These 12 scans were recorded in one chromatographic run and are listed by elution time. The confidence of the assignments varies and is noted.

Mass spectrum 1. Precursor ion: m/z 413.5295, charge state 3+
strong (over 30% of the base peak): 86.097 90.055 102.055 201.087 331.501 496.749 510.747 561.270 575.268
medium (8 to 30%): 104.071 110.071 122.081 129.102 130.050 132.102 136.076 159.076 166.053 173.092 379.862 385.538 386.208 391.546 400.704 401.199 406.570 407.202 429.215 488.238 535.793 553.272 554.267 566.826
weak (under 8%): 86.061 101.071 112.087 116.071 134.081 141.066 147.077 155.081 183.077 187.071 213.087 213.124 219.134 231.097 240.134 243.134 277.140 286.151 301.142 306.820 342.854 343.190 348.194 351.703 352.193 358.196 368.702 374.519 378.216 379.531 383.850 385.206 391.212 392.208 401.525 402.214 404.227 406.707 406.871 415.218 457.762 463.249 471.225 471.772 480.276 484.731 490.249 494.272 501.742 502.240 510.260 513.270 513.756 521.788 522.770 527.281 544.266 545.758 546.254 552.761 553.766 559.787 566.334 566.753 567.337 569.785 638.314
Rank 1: REKRDDGYEA
Probability: 95%
Modifications: none
Elemental formula: C50H79N17O20
Precursor error: -1.7 ppm
Intensity explained: 37%
From protein: U4/U6.U5 tri-snRNP-associated protein 1 (SART1, O43290)
Position in protein: 95-104
Organism: Homo sapiens
Fragment matches:
- y1 +A, 90.055
- b2 +RE, 286.151
- b5^2 +KRD, 343.190
- b6^2 +D, 400.704
- b7^2 +G, 429.215
- b8^2 +Y, 510.747
- b9^2 +E, 575.268
- y2-18, 201.087
- b8-18^2, 501.742
- b9-17^2, 566.753
- imm(E), 102.055
- imm(R-17), 112.087
- imm(Y), 136.076
- b8-18^2+i, 502.240

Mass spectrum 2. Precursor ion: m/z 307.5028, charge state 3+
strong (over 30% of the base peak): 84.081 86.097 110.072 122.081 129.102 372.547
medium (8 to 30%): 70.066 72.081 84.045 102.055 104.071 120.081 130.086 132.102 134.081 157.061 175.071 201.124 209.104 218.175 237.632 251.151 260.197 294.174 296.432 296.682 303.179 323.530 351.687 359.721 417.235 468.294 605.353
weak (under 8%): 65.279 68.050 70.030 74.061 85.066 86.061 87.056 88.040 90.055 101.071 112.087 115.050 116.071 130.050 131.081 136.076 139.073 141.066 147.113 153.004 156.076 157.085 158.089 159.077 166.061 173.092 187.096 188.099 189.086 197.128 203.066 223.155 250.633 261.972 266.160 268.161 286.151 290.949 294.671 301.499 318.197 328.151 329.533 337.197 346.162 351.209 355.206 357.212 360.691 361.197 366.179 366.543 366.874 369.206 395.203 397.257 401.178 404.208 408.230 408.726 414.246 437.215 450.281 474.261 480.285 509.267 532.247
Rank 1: SDLHAHKL
Probability: 99%
Modifications: none
Elemental formula: C40H65N13O12
Precursor error: -1.1 ppm
Intensity explained: 38%
Fragment matches:
- y1 +L, 132.102
- y2 +K, 260.197
- y3 +H, 397.257
- y4 +A, 468.294
- y5 +H, 605.353
- y5^2, 303.179
- y6^2 +L, 359.721
- y7^2 +D, 417.235
- b2 +SD, 203.066
- b7^2, 395.203
- y4-18, 450.281
- y6-17^2, 351.209
- y7-18^2, 408.230
- y7-17^2, 408.726
- a2, 175.071
- p-18^3, 301.499
- int AHK, 337.197
- int HAH, 346.162
- int DLH, 366.179
- int DLHA, 437.215
- int HAHK, 474.261
- imm(K-17), 84.081
- imm(L/I), 86.097
- imm(D), 88.040
- imm(H), 110.072

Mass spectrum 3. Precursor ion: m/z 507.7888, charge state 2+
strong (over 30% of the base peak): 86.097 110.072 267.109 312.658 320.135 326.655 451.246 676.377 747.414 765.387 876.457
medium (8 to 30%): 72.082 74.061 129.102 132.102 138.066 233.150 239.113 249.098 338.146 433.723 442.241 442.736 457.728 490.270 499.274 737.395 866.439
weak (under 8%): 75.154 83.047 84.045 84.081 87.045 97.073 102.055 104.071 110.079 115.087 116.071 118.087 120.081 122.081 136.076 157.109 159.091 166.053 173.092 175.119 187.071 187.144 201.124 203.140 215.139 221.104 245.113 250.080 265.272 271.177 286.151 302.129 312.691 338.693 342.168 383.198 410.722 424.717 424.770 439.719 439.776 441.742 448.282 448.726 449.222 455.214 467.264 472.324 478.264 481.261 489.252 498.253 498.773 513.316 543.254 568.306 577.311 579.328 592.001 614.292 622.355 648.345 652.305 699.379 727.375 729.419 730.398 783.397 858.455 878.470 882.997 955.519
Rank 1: REQEAIRL
Probability: 60%
Close rivals: EREQALRL [30%]
Different peptides fit this precursor.
Fragment matches (first sequence):
- y1 +L, 132.102
- y4 +AIR, 472.324
- y6 +QE, 729.419
- b2 +RE, 286.151
- b4 +QE, 543.254
- b5 +A, 614.292
- b6 +I, 727.375
- b7^2 +R, 442.241
- y2-17, 271.177
- b7-17^2, 433.723
- a6, 699.379
- p-17^2, 499.274
- imm(E-18), 84.045
- imm(L/I), 86.097
- imm(E), 102.055

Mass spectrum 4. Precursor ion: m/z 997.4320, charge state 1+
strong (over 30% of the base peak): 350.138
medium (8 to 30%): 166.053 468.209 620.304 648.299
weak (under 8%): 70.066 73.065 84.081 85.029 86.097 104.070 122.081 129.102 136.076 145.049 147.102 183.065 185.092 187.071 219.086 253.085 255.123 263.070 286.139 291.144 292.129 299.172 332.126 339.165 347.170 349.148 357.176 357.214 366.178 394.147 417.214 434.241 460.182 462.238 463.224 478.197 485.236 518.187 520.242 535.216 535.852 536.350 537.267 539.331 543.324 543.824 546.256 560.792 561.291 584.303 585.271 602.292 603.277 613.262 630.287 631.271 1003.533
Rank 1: GEYQGIPSM(ox)
Probability: 99%
Modifications: oxidation on M9
Elemental formula: C42H64N10O16S
Precursor error: +2.5 ppm
Intensity explained: 68%
From protein: Synaptic vesicle glycoprotein 2C (SV2C, Q496J9)
Position in protein: 91-99
Organism: Homo sapiens
Fragment matches:
- y1 +M(ox), 166.053
- y2 +S, 253.085
- y4 +IP, 463.224
- y5 +G, 520.242
- b2 +GE, 187.071
- b3 +Y, 350.138
- b4 +Q, 478.197
- b5 +G, 535.216
- b6 +I, 648.299
- y3-64, 286.139
- y3-18, 332.126
- y6-64, 584.303
- b4-18, 460.182
- b5-17, 518.187
- b6-18, 630.287
- b6-17, 631.271
- a6, 620.304
- int PS, 185.092
- int YQ, 292.129
- int QGI, 299.172
- int YQG, 349.148
- int YQGI, 462.238
- imm(P), 70.066
- imm(L/I), 86.097
- imm(Y), 136.076

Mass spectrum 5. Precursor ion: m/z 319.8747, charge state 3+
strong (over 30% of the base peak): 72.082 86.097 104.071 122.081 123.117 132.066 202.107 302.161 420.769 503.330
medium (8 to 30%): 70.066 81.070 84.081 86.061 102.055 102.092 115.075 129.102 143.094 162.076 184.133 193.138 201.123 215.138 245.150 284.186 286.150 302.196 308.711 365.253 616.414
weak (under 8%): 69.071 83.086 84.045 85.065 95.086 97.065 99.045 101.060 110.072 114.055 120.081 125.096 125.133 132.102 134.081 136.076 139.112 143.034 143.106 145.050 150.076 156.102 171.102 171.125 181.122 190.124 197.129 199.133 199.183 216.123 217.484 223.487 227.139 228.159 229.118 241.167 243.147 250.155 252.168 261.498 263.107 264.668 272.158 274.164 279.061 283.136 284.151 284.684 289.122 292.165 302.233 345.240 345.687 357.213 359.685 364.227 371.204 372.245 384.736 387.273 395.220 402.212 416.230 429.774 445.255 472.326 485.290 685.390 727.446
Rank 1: VELLSRKL
Probability: 98%
Modifications: none
Elemental formula: C43H80N12O12
Precursor error: +0.4 ppm
Intensity explained: 31%
From protein: E3 ubiquitin-protein ligase BRE1A (RNF20, Q5VTR2)
Position in protein: 199-206
Organism: Homo sapiens
Fragment matches:
- y1 +L, 132.102
- y4 +SRK, 503.330
- y4^2, 252.168
- y5 +L, 616.414
- y5^2, 308.711
- y6^2 +L, 365.253
- y7^2 +E, 429.774
- b2 +VE, 229.118
- y7-18^2, 420.769
- a2, 201.123
- imm(V), 72.082
- imm(E-18), 84.045
- imm(K-17), 84.081
- imm(L/I), 86.097
- imm(E), 102.055

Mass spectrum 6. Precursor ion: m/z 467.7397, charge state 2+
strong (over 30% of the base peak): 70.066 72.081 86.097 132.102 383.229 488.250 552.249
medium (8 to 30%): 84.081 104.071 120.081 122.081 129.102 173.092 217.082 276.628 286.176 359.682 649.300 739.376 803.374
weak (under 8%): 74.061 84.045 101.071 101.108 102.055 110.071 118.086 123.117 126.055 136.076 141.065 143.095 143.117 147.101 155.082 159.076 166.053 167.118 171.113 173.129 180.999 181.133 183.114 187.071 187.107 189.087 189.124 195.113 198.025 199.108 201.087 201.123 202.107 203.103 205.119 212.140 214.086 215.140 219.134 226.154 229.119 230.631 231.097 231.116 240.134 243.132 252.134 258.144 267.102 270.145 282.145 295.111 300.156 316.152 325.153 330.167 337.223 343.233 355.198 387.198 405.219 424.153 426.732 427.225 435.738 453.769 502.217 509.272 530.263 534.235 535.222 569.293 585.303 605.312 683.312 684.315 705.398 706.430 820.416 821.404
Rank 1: KEFM(ox)PPGL
Probability: 99%
Modifications: oxidation on M4
Elemental formula: C43H67N9O12S
Precursor error: +2.0 ppm
Intensity explained: 67%
From protein: Serine--tRNA ligase, cytoplasmic (SARS1, P49591)
Position in protein: 457-464
Organism: Homo sapiens
Fragment matches:
- y1 +L, 132.102
- y2 +G, 189.124
- y3 +P, 286.176
- y4 +P, 383.229
- y5 +M(ox), 530.263
- b2 +KE, 258.144
- b4 +FM(ox), 552.249
- b4^2, 276.628
- b5 +P, 649.300
- b5^2, 325.153
- b7 +PG, 803.374
- y2-18, 171.113
- b2-18, 240.134
- b3-18, 387.198
- b4-64, 488.250
- b4-18, 534.235
- b4-17, 535.222
- b5-64, 585.303
- b5-18^2, 316.152
- b7-64, 739.376
- a1, 101.108
- p-64^2, 435.738
- int PG, 155.082
- int PP-28, 167.118
- int PP, 195.113
- int PPG, 252.134
- int FM(ox), 295.111
- int EFM(ox), 424.153
- imm(P), 70.066
- imm(E-18), 84.045
- imm(K-17), 84.081
- imm(L/I), 86.097
- imm(E), 102.055
- imm(F), 120.081

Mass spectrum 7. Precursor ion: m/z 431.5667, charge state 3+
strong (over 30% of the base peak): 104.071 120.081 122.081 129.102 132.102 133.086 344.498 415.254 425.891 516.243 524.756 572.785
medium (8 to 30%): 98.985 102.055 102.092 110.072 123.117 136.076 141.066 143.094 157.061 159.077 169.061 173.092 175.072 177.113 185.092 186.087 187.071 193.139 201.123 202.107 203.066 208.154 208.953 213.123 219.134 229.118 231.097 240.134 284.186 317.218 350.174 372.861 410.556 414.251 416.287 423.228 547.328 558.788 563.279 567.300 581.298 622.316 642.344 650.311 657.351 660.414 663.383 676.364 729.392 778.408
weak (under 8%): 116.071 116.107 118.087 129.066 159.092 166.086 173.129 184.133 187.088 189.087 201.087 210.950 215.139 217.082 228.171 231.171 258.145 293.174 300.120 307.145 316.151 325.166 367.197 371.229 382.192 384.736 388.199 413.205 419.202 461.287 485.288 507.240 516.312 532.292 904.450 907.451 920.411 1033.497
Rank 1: KEKEDFRDLI
Probability: 98%
Modifications: none
Elemental formula: C57H93N15O19
Precursor error: +0.8 ppm
Intensity explained: 27%
From protein: NEDD8-activating enzyme E1 regulatory subunit (NAE1, Q13564)
Position in protein: 238-247
Organism: Homo sapiens
Fragment matches:
- y1 +I, 132.102
- y4 +RDL, 516.312
- y5 +F, 663.383
- y6 +D, 778.408
- y7 +E, 907.451
- b2 +KE, 258.145
- b8^2, 524.756
- b9^2 +L, 581.298
- b2-18, 240.134
- b5-17^2, 307.145
- b8-17^2, 516.243
- b9-17^2, 572.785
- p-17^3, 425.891
- int DFR, 419.202
- imm(E), 102.055
- imm(F), 120.081

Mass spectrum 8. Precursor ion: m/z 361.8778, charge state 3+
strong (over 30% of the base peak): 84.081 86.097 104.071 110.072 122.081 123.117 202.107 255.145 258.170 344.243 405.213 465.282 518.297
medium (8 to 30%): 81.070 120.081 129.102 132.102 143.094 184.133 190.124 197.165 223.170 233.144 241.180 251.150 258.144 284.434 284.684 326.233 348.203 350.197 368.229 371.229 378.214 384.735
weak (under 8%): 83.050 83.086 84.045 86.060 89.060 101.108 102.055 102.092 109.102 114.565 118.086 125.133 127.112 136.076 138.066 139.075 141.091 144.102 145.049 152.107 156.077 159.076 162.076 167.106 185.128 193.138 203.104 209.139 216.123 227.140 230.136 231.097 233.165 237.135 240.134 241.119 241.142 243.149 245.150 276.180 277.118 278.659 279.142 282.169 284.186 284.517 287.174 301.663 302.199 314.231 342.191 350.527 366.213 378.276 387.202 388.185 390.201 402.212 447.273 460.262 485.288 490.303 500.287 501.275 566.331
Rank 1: KEFLTPLHV
Probability: 99%
Modifications: none
Elemental formula: C52H82N12O13
Precursor error: -0.8 ppm
Intensity explained: 43%
From protein: Poly [ADP-ribose] polymerase tankyrase-2 (TNKS2, Q9H2K2)
Position in protein: 398-406
Organism: Homo sapiens
Fragment matches:
- y1 +V, 118.086
- y2 +H, 255.145
- y3 +L, 368.229
- y4 +P, 465.282
- y4^2, 233.144
- y5 +T, 566.331
- b2 +KE, 258.144
- b3 +F, 405.213
- b4 +L, 518.297
- y2-18, 237.135
- y4-18, 447.273
- b2-18, 240.134
- b2-17, 241.119
- b3-18, 387.202
- b3-17, 388.185
- b4-18, 500.287
- b4-17, 501.275
- b5-17^2, 301.663
- a1, 101.108
- a4, 490.303
- int PLH, 348.203
- int EFL, 390.201
- imm(E-18), 84.045
- imm(K-17), 84.081
- imm(L/I), 86.097
- imm(E), 102.055
- imm(H), 110.072
- imm(F), 120.081

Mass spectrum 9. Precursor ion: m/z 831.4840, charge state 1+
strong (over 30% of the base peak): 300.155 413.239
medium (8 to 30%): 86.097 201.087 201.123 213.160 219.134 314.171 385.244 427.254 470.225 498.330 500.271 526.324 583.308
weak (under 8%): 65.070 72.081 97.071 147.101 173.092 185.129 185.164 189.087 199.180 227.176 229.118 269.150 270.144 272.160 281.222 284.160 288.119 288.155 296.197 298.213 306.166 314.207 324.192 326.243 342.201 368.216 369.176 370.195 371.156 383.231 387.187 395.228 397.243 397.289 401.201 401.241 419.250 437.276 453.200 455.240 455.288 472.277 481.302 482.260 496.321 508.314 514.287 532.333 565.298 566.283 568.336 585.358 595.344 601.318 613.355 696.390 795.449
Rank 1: AEVLISTV
Probability: 75%
Close rivals: DLALLSIS [15%]; LDLAISTV [5%]
Different peptides fit this precursor.
Fragment matches (first sequence):
- y2 +TV, 219.134
- y3 +S, 306.166
- y4 +I, 419.250
- y5 +L, 532.333
- b2 +AE, 201.087
- b3 +V, 300.155
- b4 +L, 413.239
- b5 +I, 526.324
- b6 +S, 613.355
- y2-18, 201.123
- y3-18, 288.155
- y4-18, 401.241
- b4-18, 395.228
- b5-18, 508.314
- b6-18, 595.344
- b7-18, 696.390
- a2, 173.092
- a3, 272.160
- a4, 385.244
- a5, 498.330
- a6, 585.358
- int VL-28, 185.164
- int ST, 189.087
- int LI-28, 199.180
- int VL, 213.160
- int LI, 227.176
- int EV, 229.118
- int LIS-18, 296.197
- int LIS, 314.207
- int EVL-18, 324.192
- int VLI, 326.243
- int EVL, 342.201
- int EVLI, 455.288
- imm(V), 72.081
- imm(L/I), 86.097

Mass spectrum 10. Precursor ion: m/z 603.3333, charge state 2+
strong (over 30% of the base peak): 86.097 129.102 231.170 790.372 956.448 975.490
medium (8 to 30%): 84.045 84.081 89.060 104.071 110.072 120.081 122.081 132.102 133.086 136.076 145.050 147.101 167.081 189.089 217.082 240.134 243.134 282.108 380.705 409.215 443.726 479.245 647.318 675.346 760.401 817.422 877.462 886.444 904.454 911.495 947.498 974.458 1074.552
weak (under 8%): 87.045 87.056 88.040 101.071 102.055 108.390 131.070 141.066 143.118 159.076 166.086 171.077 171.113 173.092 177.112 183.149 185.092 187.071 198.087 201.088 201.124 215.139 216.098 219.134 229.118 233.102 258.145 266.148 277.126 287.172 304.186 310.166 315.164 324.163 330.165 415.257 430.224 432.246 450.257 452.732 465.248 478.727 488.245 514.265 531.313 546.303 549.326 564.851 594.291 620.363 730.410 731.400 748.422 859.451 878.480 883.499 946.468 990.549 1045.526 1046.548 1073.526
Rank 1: REM(ox)TILGSAVL
Probability: 85%
Close rivals: other [15%]
Modifications: oxidation on M3
Elemental formula: C51H92N14O17S
Precursor error: +2.9 ppm
Intensity explained: 45%
From protein: Heat shock 70 kDa protein 13 (HSPA13, P48723)
Position in protein: 3-13
Organism: Homo sapiens
Fragment matches:
- y1 +L, 132.102
- y2 +V, 231.170
- b5, 647.318
- b5^2, 324.163
- b6 +L, 760.401
- b6^2, 380.705
- b7 +G, 817.422
- b7^2, 409.215
- b8 +S, 904.454
- b8^2, 452.732
- b9 +A, 975.490
- b9^2, 488.245
- b10 +V, 1074.552
- b8-18, 886.444
- b8-18^2, 443.726
- b9-64, 911.495
- b9-18^2, 479.245
- a9, 947.498
- int GSA-18, 198.087
- int GSA, 216.098
- int LGS-18, 240.134
- int LGS, 258.145
- int GSAV, 315.164
- imm(E-18), 84.045
- imm(L/I), 86.097
- imm(E), 102.055

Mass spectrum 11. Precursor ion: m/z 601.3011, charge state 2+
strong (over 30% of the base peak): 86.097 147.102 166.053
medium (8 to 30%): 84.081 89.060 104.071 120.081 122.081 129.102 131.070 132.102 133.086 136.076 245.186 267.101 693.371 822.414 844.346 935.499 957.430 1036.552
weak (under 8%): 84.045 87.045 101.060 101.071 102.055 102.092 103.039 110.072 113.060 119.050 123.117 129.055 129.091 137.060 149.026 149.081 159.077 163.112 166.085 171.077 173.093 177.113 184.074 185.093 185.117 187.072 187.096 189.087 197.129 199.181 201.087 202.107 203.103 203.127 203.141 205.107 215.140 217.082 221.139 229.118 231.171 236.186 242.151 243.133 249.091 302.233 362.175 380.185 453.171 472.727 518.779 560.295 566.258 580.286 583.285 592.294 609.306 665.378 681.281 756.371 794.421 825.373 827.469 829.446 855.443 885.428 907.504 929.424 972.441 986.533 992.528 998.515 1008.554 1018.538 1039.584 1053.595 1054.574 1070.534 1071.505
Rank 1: REFFLELTM(ox)
Probability: 90%
Modifications: oxidation on M9
Elemental formula: C55H84N12O16S
Precursor error: +2.3 ppm
Intensity explained: 44%
Fragment matches:
- y1 +M(ox), 166.053
- y2 +T, 267.101
- y3 +L, 380.185
- b4, 580.286
- b5 +L, 693.371
- b6 +E, 822.414
- b7 +L, 935.499
- b8 +T, 1036.552
- b8^2, 518.779
- y2-64, 203.103
- y2-18, 249.091
- y3-18, 362.175
- b8-18, 1018.538
- a5, 665.378
- a6, 794.421
- a7, 907.504
- a8, 1008.554
- p-18^2, 592.294
- imm(E-18), 84.045
- imm(L/I), 86.097
- imm(E), 102.055
- imm(F), 120.081

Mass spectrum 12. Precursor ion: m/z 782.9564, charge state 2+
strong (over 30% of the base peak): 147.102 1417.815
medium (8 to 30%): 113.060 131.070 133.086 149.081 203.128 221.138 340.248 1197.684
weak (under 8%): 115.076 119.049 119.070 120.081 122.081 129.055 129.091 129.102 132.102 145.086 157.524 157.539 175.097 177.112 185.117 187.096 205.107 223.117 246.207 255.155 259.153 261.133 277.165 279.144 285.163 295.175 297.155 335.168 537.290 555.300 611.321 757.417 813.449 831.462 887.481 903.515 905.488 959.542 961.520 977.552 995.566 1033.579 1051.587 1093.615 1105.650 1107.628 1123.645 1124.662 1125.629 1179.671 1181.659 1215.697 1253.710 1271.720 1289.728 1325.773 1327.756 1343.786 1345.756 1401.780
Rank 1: no peptide assigned

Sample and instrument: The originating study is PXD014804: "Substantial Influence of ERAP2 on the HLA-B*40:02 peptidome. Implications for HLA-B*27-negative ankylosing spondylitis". Organism of origin: Homo sapiens. Sample conditions: strain: HMy2.C1R transfected with HLA-B*40:02; material: B lymphoblastoid cells; extract: HLA class I-bound peptides (W6/32 immunoaffinity, acid elution). The samples were not digested with a protease. Instrument: Q Exactive (fragmentation by HCD).